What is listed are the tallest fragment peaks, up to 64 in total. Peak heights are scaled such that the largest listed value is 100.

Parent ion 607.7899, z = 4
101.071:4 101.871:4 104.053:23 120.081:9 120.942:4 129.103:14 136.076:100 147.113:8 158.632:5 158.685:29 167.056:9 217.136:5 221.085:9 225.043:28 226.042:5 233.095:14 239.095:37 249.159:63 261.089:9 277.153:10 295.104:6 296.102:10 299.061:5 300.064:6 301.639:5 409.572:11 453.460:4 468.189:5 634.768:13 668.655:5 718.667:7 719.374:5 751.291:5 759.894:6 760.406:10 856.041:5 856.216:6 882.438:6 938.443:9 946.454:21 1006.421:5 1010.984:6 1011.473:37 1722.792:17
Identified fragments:
- 147.113: y1 +K
- 759.894: y12 2+
- 946.454: y15 2+ +EDE
- 1010.984: y16 2+ +E
- 277.153: b2 +YL
- 129.103: y1-H2O
- 249.159: a2
- 233.095: internal-ME-CO
- 261.089: internal-ME
- 101.071: imm. Q
- 104.053: imm. M
- 120.081: imm. F
- 136.076: imm. Y
Best candidate: YLMEEDEDAYKKQFSQYIK
Conf.: probable
Error: +0.0 ppm
Explained intensity: 47%
Bond coverage: 5 of 18
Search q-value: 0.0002

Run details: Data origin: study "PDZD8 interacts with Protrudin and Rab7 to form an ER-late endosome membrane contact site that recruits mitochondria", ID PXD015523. organism=Homo sapiens. The sample: strain: HCT116; material: cells; treatment: DSP crosslinking; extract: immunoprecipitation, on-bead tryptic digest. The peptides come from proteins digested with trypsin. Acquired on Q Exactive Plus. Fragment m/z values are singly charged equivalents where a charge could be assigned, and as recorded otherwise.